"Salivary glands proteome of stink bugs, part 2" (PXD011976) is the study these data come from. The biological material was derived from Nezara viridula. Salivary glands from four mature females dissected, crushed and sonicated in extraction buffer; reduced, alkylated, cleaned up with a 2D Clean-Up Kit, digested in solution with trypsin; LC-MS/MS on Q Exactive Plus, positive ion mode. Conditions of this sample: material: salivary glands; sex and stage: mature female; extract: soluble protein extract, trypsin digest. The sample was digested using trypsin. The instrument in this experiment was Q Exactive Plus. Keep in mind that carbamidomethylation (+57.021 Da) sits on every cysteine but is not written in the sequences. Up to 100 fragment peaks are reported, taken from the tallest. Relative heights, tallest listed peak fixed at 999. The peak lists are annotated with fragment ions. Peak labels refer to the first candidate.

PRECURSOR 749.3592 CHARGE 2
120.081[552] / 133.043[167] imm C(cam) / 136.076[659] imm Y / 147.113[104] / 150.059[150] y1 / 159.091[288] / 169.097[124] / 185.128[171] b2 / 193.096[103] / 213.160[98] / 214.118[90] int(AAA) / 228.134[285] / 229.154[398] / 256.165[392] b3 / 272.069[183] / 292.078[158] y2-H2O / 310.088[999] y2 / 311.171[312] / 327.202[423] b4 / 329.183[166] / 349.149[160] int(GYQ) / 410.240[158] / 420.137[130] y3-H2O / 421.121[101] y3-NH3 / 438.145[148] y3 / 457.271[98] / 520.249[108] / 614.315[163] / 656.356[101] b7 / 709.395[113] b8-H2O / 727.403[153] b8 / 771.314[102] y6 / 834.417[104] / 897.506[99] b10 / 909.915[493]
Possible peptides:
1. LAAAITDALGYQCM - 99%
Modifications: only the fixed ones | Molecular formula: C64H104N16O21S2 | Error: +2.3 ppm | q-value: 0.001 | Source protein: Nucleolar protein 56 (NEZAVI_LOCUS13215, A0A9P0HMM5) | Neutral mass: 1496.704 Da | Residues whose order the peaks leave open: L1-A2, I5-D7, L9-G10